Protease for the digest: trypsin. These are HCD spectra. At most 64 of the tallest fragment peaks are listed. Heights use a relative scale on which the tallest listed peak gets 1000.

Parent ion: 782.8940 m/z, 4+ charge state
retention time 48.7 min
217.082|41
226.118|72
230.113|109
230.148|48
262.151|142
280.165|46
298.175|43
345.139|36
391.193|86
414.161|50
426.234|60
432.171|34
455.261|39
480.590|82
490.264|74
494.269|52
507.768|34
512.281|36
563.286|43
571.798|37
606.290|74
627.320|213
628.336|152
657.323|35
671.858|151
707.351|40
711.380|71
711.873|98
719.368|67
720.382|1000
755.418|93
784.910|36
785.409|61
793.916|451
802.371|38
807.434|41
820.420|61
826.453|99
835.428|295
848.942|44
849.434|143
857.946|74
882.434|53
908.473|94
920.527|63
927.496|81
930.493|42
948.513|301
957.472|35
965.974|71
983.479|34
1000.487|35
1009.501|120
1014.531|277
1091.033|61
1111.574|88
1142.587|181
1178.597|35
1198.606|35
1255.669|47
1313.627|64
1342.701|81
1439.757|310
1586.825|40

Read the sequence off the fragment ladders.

The neutral mass of the precursor (m/z 782.8940, 4+) is 3127.547 Da.

The y ladder begins at 19.018 (water plus a proton) and is read from the C-terminus:
y2 262.151: +243.133 = a gap, perhaps D + K, or R + S
y3 391.193: +129.042 = E
y4 490.264: +99.071 = V
y5 627.320: +137.056 = H
y6 755.418: +128.098 = K
y7 826.453: +71.035 = A
y8 927.496: +101.043 = T
y9 1014.531: +87.035 = S
y10 1142.587: +128.056 = Q
y11 1255.669: +113.082 = L/I
y12 1342.701: +87.032 = S
y13 1439.757: +97.056 = P
y14 1586.825: +147.068 = F
From the last y ion up to MH+: 1541.73 = an unresolved gap

b ladder, starting at 1.007 for a proton, read from the N-terminus:
b2 230.148: +229.141 = a gap, perhaps K + T
b4 455.261: +225.113 = a gap, perhaps P + Q
b5 512.281: +57.020 = G
b(n) 835.428: +323.147 = a gap, perhaps H + W
b(n) 948.513: +113.085 = L/I
b(n) 1111.574: +163.061 = Y
b(n) 1198.606: +87.032 = S
b(n) 1313.627: +115.021 = D

Between the cleavages of b 1313.627 and y 1586.825, by the precursor mass: 229.11 = a gap, perhaps Q + T

Result: [gap 229.141][gap 225.113]G[gap 323.147]LYSD[gap 229.11]FPSLQSTAKHVE[gap 243.133], incomplete where a mass is shown. Any L could be I.

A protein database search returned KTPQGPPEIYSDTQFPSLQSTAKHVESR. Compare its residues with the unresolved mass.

The gap of 229.141 is KT, calculated 229.143.
The gap of 225.113 is PQ, calculated 225.111.
The gap of 323.147 is PPE, calculated 323.148.
The gap of 229.11 is TQ, calculated 229.106.
The gap of 243.133 is SR, calculated 243.133.
Whole peptide: calculated 3127.557 Da, measured 3127.547.

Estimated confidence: 0.99
Ion assignments: 262.151: y2 +SR | 391.193: y3 +E | 490.264: y4 +V | 627.320: y5 +H | 755.418: y6 +K | 826.453: y7 +A | 927.496: y8 +T | 1014.531: y9 +S | 507.768: y9^2 | 1142.587: y10 +Q | 571.798: y10^2 | 1255.669: y11 +L | 628.336: y11^2 | 1342.701: y12 +S | 671.858: y12^2 | 1439.757: y13 +P | 720.382: y13^2 | 480.590: y13^3 | 1586.825: y14 +F | 793.916: y14^2 | 857.946: y15^2 +Q | 908.473: y16^2 +T | 965.974: y17^2 +D | 1009.501: y18^2 +S | 1091.033: y19^2 +Y | 230.148: b2 +KT | 455.261: b4 +PQ | 512.281: b5 +G | 835.428: b8 +PPE | 948.513: b9 +I | 1111.574: b10 +Y | 1198.606: b11 +S | 1313.627: b12 +D | 657.323: b12^2 | 563.286: y10-NH3^2 | 711.380: y13-H2O^2 | 711.873: y13-NH3^2 | 784.910: y14-H2O^2 | 785.409: y14-NH3^2 | 848.942: y15-H2O^2 | 849.434: y15-NH3^2 | 957.472: y17-NH3^2 | 1000.487: y18-H2O^2 | 494.269: b5-H2O | 930.493: b9-H2O | 807.434: a8 | 217.082: internal DT | 226.118: internal PQ | 230.113: internal TQ | 280.165: internal PSL-H2O | 298.175: internal PSL | 345.139: internal DTQ | 426.234: internal PSLQ | 432.171: internal SDTQ | 606.290: internal PQGPPE